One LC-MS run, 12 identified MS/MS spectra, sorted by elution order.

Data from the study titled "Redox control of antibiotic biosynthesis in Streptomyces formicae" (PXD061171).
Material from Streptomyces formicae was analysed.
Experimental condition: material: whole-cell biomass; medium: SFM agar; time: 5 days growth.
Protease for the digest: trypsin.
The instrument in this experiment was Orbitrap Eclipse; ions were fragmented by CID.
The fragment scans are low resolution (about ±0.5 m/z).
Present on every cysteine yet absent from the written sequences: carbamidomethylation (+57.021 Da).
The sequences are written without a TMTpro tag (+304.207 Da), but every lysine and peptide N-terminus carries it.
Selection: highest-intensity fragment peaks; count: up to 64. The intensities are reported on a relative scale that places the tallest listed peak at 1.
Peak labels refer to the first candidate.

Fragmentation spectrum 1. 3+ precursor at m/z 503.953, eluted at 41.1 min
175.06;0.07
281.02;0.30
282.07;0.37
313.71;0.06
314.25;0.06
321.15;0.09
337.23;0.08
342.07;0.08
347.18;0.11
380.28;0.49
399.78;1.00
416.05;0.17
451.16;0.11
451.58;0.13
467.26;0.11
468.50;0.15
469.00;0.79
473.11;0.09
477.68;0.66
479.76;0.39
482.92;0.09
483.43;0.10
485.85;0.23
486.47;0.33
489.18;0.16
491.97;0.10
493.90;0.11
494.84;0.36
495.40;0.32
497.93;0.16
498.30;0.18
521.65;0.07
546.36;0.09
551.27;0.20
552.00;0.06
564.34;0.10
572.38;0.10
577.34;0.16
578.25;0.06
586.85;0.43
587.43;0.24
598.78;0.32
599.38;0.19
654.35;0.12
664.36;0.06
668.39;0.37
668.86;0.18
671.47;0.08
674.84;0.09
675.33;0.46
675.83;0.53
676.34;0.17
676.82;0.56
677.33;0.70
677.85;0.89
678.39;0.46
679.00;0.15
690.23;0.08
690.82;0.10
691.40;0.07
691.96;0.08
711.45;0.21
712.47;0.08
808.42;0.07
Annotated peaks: 175.06 (y(1)); 577.34 (y(5)); 664.36 (y(6)); 808.42 (y(8)); 380.28 (b(4)²⁺); 467.26 (b(6)²⁺); 551.27 (b(8)²⁺); 586.85 (b(9)²⁺); 668.39 (b(10)²⁺); 321.15 (y(2)-NH3); 572.38 (b(2)-NH3); 498.30 (p-H2O³⁺); 578.25 (y(5) isotope)
Match: RQLGSSPAAYR 0.98
Molecular formula: C59[13C]7H109N19[15N]2O19
Monoisotopic mass: 1508.8384 Da

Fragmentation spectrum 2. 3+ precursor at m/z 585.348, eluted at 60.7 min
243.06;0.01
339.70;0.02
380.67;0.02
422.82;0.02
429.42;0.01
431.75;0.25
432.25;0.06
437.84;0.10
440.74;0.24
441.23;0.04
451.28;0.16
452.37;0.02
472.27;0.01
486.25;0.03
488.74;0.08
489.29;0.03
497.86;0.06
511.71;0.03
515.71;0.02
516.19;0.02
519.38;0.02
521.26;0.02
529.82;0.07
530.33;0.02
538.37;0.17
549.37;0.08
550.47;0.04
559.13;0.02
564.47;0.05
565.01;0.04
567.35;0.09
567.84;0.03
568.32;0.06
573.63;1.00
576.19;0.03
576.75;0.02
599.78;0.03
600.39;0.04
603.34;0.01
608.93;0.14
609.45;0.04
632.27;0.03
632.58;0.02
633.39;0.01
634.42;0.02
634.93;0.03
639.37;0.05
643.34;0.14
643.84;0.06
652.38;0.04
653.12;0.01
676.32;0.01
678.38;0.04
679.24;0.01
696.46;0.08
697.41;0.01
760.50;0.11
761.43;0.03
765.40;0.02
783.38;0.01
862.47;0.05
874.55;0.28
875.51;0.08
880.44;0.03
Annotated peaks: 451.28 (y(1)); 538.37 (y(2)); 639.37 (y(3)); 696.46 (y(4)); 880.44 (y(6)); 440.74 (y(6)²⁺); 497.86 (y(7)²⁺); 519.38 (b(2)); 632.58 (b(3)); 760.50 (b(4)); 874.55 (b(5)); 437.84 (b(5)²⁺); 529.82 (b(7)²⁺); 608.93 (b(9)²⁺); 652.38 (b(10)²⁺); 678.38 (y(4)-H2O); 862.47 (y(6)-H2O); 431.75 (y(6)-H2O²⁺); 488.74 (y(7)-H2O²⁺); 549.37 (b(8)-H2O²⁺); 643.34 (b(10)-H2O²⁺); 452.37 (y(1) isotope); 679.24 (y(4)-H2O isotope); 697.41 (y(4) isotope); 761.43 (b(4) isotope); 875.51 (b(5) isotope)
Match: TLLQNPSGTSK 0.99
Molecular formula: C64[13C]14H134N16[15N]4O24
Monoisotopic mass: 1753.0231 Da

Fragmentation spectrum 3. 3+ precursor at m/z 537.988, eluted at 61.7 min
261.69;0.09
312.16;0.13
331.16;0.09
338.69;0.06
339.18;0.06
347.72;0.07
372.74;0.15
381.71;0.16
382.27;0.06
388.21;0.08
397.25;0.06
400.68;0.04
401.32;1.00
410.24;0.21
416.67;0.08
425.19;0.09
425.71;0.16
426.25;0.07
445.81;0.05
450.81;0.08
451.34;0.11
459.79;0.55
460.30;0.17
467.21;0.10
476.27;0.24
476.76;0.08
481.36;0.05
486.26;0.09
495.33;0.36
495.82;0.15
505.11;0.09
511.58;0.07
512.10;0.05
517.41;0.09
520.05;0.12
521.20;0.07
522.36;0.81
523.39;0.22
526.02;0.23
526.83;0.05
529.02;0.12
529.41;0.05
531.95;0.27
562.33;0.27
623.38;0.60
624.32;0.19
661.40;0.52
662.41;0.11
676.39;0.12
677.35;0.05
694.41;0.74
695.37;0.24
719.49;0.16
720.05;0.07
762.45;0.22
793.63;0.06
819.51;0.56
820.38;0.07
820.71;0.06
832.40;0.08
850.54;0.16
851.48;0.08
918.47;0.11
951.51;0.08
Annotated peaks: 312.16 (y(2)); 425.19 (y(3)); 522.36 (y(4)); 261.69 (y(4)²⁺); 623.38 (y(5)); 694.41 (y(6)); 347.72 (y(6)²⁺); 397.25 (y(7)²⁺); 850.54 (y(8)); 425.71 (y(8)²⁺); 951.51 (y(9)); 476.27 (y(9)²⁺); 526.02 (y(10)²⁺); 562.33 (b(3)); 661.40 (b(4)); 762.45 (b(5)); 819.51 (b(6)); 410.24 (b(6)²⁺); 918.47 (b(7)); 459.79 (b(7)²⁺); 495.33 (b(8)²⁺); 719.49 (b(12)²⁺); 676.39 (y(6)-H2O); 338.69 (y(6)-H2O²⁺); 401.32 (b(6)-H2O²⁺); 450.81 (b(7)-H2O²⁺); 486.26 (b(8)-H2O²⁺); 531.95 (p-H2O³⁺); 523.39 (y(4) isotope); 624.32 (y(5) isotope); 662.41 (b(4) isotope); 695.37 (y(6) isotope); 820.38 (b(6) isotope); 851.48 (y(8) isotope)
Match: SGLVTGVATPLHR 0.99
Molecular formula: C65[13C]7H123N19[15N]2O20
Monoisotopic mass: 1610.9429 Da

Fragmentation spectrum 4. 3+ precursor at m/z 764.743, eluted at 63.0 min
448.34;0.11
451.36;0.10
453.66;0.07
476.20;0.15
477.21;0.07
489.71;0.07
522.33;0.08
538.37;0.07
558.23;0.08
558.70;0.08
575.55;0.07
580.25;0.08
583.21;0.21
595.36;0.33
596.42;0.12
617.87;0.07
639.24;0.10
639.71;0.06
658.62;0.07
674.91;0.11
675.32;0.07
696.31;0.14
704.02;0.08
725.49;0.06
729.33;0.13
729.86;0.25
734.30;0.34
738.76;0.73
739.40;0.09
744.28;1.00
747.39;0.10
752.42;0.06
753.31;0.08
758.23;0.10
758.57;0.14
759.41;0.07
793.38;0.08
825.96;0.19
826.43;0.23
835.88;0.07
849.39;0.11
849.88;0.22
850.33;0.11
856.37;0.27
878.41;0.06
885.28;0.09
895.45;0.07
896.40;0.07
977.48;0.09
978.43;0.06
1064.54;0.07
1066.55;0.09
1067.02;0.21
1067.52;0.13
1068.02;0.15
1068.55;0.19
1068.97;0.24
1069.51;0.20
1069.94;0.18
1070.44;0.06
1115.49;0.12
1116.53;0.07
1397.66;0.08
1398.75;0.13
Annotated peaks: 451.36 (y(1)); 538.37 (y(2)); 595.36 (y(3)); 758.57 (y(4)); 895.45 (y(5)); 448.34 (y(5)²⁺); 1115.49 (y(7)); 658.62 (y(9)²⁺); 793.38 (b(5)); 977.48 (b(7)); 1064.54 (b(8)); 617.87 (b(10)²⁺); 1397.66 (b(11)); 596.42 (y(3) isotope); 759.41 (y(4) isotope); 978.43 (b(7) isotope); 1116.53 (y(7) isotope)
Match: ESGTNLASIGYHYGSK 0.90
Molecular formula: C89[13C]14H160N22[15N]4O32
Monoisotopic mass: 2291.2043 Da

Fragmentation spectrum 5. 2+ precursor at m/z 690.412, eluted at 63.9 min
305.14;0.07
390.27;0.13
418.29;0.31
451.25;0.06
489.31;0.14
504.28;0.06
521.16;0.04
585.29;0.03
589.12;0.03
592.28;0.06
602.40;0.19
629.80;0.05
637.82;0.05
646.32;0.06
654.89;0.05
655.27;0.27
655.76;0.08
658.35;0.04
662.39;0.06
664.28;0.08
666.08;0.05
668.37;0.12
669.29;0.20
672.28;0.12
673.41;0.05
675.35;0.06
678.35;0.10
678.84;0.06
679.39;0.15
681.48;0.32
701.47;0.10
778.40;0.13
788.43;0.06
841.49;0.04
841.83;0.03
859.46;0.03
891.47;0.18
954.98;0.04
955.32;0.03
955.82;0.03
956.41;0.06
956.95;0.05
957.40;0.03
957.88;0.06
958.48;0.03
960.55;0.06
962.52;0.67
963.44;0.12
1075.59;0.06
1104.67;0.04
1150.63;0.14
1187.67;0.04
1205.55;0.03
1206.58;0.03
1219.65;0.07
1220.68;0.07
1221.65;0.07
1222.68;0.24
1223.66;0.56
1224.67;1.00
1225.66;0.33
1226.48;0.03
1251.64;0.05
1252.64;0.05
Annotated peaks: 592.28 (y(6)); 679.39 (y(7)); 778.40 (y(8)); 891.47 (y(9)); 962.52 (y(10)); 418.29 (b(1)); 489.31 (b(2)); 602.40 (b(3)); 701.47 (b(4)); 788.43 (b(5)); 859.46 (b(6)); 960.55 (b(7)); 1104.67 (b(9)); 1205.55 (b(10)); 504.28 (y(5)-NH3); 662.39 (y(7)-NH3); 841.49 (b(6)-H2O); 1187.67 (b(10)-H2O); 390.27 (a(1)); 681.48 (p-H2O²⁺); 963.44 (y(10) isotope)
Match: IALVSATGSTR 0.99
Molecular formula: C53[13C]7H107N15[15N]2O19
Monoisotopic mass: 1378.8105 Da

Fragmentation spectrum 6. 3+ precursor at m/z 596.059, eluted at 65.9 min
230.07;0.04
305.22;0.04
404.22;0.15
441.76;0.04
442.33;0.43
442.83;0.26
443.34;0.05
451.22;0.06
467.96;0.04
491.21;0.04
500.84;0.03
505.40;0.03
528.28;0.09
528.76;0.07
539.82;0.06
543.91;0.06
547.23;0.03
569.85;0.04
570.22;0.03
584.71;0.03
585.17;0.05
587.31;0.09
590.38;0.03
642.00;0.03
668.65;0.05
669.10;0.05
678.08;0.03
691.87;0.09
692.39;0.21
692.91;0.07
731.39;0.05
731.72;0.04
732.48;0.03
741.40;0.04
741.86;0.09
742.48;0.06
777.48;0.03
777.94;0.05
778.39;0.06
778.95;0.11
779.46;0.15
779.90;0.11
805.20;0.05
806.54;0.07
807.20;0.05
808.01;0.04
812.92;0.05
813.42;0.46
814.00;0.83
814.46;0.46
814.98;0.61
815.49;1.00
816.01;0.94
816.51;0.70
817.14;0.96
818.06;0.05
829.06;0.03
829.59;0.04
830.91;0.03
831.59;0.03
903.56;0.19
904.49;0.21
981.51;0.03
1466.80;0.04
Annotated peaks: 451.22 (y(1)); 442.33 (y(2)²⁺); 528.28 (y(4)²⁺); 585.17 (y(5)²⁺); 692.39 (y(7)²⁺); 404.22 (b(1)); 505.40 (b(2)); 731.39 (b(4)); 903.56 (b(6)); 668.65 (b(7)²⁺)
Match: VTLLGDKK 0.90
Molecular formula: C63[13C]21H147N13[15N]6O21
Monoisotopic mass: 1785.1546 Da

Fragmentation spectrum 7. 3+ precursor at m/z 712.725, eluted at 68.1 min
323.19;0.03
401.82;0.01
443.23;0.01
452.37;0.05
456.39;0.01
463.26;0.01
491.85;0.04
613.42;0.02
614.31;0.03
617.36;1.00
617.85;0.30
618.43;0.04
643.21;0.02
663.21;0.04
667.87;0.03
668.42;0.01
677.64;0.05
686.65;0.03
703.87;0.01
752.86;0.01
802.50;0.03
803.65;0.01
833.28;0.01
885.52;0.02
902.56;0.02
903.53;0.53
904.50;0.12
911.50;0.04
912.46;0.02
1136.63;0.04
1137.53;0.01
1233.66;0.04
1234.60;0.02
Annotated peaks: 614.31 (y(6)); 911.50 (y(9)); 1136.63 (y(11)); 1233.66 (y(12)); 617.36 (y(12)²⁺); 667.87 (y(13)²⁺); 463.26 (b(2)); 802.50 (b(5)); 903.53 (b(6)); 452.37 (b(6)²⁺); 613.42 (b(9)²⁺); 803.65 (b(5) isotope); 904.50 (b(6) isotope); 912.46 (y(9) isotope); 1137.53 (y(11) isotope); 1234.60 (y(12) isotope)
Match: SAPELTPPQPSLPEAAAR 0.90
Molecular formula: C88[13C]7H155N23[15N]2O30
Monoisotopic mass: 2135.1547 Da

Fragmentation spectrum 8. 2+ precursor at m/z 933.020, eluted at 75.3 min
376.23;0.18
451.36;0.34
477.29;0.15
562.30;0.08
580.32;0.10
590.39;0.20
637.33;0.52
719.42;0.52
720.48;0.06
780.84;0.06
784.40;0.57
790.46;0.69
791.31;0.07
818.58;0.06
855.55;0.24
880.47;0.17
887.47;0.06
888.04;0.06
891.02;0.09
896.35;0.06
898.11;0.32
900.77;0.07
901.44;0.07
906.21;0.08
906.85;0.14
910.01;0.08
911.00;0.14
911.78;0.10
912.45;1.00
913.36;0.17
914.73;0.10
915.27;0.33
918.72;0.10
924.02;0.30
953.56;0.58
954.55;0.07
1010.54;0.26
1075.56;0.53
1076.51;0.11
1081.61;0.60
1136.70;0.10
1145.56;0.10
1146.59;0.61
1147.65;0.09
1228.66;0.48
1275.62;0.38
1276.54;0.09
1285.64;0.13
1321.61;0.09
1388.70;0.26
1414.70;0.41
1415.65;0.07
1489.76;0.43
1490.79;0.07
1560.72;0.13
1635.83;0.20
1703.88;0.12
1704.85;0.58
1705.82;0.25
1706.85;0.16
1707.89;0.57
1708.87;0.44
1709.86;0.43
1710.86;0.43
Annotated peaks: 451.36 (y(1)); 580.32 (y(2)); 637.33 (y(3)); 784.40 (y(4)); 855.55 (y(5)); 912.45 (y(6)); 1075.56 (y(7)); 1146.59 (y(8)); 1275.62 (y(9)); 1388.70 (y(10)); 1489.76 (y(11)); 376.23 (b(1)); 477.29 (b(2)); 590.39 (b(3)); 719.42 (b(4)); 790.46 (b(5)); 953.56 (b(6)); 1010.54 (b(7)); 1081.61 (b(8)); 1228.66 (b(9)); 1285.64 (b(10)); 1414.70 (b(11)); 924.02 (p-H2O²⁺); 720.48 (b(4) isotope); 791.31 (b(5) isotope); 913.36 (y(6) isotope); 954.55 (b(6) isotope); 1076.51 (y(7) isotope); 1147.65 (y(8) isotope); 1276.54 (y(9) isotope); 1415.65 (b(11) isotope); 1490.79 (y(11) isotope)
Match: ATLEAYGAFGEK 0.99
Molecular formula: C73[13C]14H135N15[15N]4O25
Monoisotopic mass: 1864.0228 Da

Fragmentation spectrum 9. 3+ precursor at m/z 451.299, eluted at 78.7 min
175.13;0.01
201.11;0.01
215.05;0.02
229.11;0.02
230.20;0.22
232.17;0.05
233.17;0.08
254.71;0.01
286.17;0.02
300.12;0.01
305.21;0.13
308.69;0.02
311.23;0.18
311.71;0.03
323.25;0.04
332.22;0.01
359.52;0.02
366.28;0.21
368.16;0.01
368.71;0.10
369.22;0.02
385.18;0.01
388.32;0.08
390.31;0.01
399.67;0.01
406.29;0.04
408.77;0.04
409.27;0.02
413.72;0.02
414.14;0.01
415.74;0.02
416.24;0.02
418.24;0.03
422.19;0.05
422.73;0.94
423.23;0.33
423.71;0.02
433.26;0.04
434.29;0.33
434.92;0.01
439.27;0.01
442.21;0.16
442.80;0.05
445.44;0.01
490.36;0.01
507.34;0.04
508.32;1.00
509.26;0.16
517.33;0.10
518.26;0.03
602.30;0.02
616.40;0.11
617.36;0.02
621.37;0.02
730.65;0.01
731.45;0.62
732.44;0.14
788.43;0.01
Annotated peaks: 508.32 (y(2)); 311.23 (y(3)²⁺); 368.71 (y(4)²⁺); 517.33 (b(2)); 616.40 (b(3)); 731.45 (b(4)); 366.28 (b(4)²⁺); 422.73 (b(5)²⁺); 433.26 (y(1)-H2O); 434.29 (y(1)-NH3); 442.21 (b(6)-H2O²⁺); 509.26 (y(2) isotope); 518.26 (b(2) isotope); 617.36 (b(3) isotope); 732.44 (b(4) isotope)
Match: LVVDLGK 0.99
Molecular formula: C50[13C]14H112N10[15N]4O16
Monoisotopic mass: 1350.8732 Da

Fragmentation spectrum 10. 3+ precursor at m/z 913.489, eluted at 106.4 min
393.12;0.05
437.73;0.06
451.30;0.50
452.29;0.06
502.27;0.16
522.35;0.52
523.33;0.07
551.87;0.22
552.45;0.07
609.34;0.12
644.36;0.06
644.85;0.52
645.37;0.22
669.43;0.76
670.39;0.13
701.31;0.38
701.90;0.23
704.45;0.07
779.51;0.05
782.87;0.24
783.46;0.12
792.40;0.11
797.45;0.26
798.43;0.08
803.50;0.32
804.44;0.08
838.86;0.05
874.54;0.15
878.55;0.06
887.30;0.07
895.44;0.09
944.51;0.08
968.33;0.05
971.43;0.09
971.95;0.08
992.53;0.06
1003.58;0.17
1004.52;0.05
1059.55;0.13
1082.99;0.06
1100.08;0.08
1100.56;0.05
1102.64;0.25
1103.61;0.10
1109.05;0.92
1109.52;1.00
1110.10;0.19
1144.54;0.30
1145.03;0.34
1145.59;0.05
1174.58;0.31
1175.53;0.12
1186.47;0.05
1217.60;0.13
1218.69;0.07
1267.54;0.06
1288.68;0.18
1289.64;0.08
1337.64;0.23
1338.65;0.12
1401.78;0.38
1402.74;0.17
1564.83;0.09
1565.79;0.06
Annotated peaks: 451.30 (y(1)); 522.35 (y(2)); 669.43 (y(3)); 797.45 (y(4)); 944.51 (y(5)); 1059.55 (y(6)); 1174.58 (y(7)); 1337.64 (y(8)); 968.33 (y(14)²⁺); 704.45 (b(4)); 803.50 (b(5)); 874.54 (b(6)); 437.73 (b(6)²⁺); 1003.58 (b(7)); 502.27 (b(7)²⁺); 1102.64 (b(8)); 551.87 (b(8)²⁺); 1217.60 (b(9)); 609.34 (b(9)²⁺); 1288.68 (b(10)); 644.85 (b(10)²⁺); 1401.78 (b(11)); 701.31 (b(11)²⁺); 1564.83 (b(12)); 782.87 (b(12)²⁺); 971.43 (b(15)²⁺); 1109.52 (b(17)²⁺); 1145.03 (b(18)²⁺); 779.51 (y(4)-H2O); 1100.08 (b(17)-H2O²⁺); 452.29 (y(1) isotope); 523.33 (y(2) isotope); 670.39 (y(3) isotope); 798.43 (y(4) isotope); 804.44 (b(5) isotope); 1004.52 (b(7) isotope); 1103.61 (b(8) isotope); 1175.53 (y(7) isotope); 1218.69 (b(9) isotope); 1289.64 (b(10) isotope); 1338.65 (y(8) isotope); 1402.74 (b(11) isotope); 1565.79 (b(12) isotope)
Match: LNATVAEVDALYDDFQFAK 0.99
Molecular formula: C113[13C]14H194N24[15N]4O38
Monoisotopic mass: 2737.4460 Da

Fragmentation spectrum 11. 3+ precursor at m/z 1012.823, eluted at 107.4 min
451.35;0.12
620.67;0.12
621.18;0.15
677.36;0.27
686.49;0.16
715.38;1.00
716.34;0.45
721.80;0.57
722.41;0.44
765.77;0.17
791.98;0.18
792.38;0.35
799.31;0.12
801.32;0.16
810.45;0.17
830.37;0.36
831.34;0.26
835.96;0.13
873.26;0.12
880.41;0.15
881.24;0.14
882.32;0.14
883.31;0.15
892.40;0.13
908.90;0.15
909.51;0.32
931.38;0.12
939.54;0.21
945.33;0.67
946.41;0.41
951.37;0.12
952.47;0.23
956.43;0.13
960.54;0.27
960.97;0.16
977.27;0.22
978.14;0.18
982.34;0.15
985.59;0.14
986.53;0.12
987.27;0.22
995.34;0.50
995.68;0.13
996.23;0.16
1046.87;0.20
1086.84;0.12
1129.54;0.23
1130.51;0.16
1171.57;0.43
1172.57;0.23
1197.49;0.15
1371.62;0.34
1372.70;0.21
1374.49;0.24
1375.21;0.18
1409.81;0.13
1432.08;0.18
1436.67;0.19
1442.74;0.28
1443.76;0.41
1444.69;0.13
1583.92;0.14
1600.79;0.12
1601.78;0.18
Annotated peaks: 715.38 (y(6)); 830.37 (y(7)); 945.33 (y(8)); 1129.54 (y(10)); 1436.67 (y(12)); 1171.57 (b(7)); 1371.62 (b(9)); 1442.74 (b(10)); 1600.79 (b(12)); 791.98 (b(12)-H2O²⁺); 716.34 (y(6) isotope); 946.41 (y(8) isotope); 1130.51 (y(10) isotope); 1172.57 (b(7) isotope); 1372.70 (b(9) isotope)
Match: SQIFDYISLASACFIADDPEQADR 0.90
Molecular formula: C127[13C]7H203N31[15N]2O45S
Monoisotopic mass: 3035.4507 Da

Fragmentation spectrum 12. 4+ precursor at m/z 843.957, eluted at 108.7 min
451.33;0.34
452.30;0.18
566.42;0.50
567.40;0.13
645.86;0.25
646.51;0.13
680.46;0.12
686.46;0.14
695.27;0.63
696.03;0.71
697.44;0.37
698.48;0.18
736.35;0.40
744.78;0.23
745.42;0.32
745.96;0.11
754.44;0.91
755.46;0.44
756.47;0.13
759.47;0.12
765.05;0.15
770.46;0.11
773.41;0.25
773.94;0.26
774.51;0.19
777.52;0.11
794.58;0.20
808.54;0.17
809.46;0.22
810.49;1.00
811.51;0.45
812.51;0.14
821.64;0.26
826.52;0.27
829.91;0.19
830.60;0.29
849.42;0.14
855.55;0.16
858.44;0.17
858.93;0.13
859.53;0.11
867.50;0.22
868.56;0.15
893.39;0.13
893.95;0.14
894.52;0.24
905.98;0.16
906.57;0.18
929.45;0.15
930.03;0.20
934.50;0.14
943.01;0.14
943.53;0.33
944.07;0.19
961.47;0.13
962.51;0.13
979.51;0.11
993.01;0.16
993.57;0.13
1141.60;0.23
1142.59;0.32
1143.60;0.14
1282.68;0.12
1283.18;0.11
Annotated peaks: 451.33 (y(1)); 566.42 (y(2)); 697.44 (y(3)); 754.44 (y(4)); 867.50 (y(5)); 943.01 (y(16)²⁺); 1282.68 (y(23)²⁺); 810.49 (b(5)); 893.95 (b(16)²⁺); 929.45 (b(17)²⁺); 858.44 (b(15)²⁺ or y(14)²⁺); 567.40 (y(2) isotope); 698.48 (y(3) isotope); 755.46 (y(4) isotope); 811.51 (b(5) isotope); 868.56 (y(5) isotope)
Match: FEAGTPPVSQAVGLGAAVDYLSAIGMDK 0.90
Molecular formula: C139[13C]14H244N32[15N]4O46S
Monoisotopic mass: 3371.7932 Da